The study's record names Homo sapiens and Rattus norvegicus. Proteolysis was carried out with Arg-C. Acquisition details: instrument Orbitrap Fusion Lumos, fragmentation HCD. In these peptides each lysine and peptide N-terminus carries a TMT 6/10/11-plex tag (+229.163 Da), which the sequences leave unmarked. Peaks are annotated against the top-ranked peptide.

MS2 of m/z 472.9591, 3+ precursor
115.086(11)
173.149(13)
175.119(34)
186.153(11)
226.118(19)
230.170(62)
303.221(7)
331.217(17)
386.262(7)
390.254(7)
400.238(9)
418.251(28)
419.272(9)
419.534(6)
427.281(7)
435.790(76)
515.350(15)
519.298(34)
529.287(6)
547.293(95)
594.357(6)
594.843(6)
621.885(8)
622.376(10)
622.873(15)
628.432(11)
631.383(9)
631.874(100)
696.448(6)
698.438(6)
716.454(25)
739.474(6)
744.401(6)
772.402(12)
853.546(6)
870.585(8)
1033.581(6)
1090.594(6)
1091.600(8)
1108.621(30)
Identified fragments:
  175.119 y1 +R
  870.585 y5
  435.790 y5++
  331.217 b1 +T
  418.251 b2 +S
  547.293 b3 +E
  772.402 b5 +PQ
  621.885 b7++ +LK
  515.350 y2-NH3
  628.432 y3-NH3
  853.546 y5-NH3
  427.281 y5-NH3++
  400.238 b2-H2O
  529.287 b3-H2O
  303.221 a1
  390.254 a2
  519.298 a3
  226.118 internal PQ
  230.170 whole tag
Putative IDs:
* TSEPQLKR, probability 98%
Chemical formula: C56[13C]8H111N15[15N]2O18
Precursor error: +3.7 ppm
Source protein: Uncharacterized protein C11orf98 (C11orf98, E9PRG8)
Residues: 97-104
Species: Homo sapiens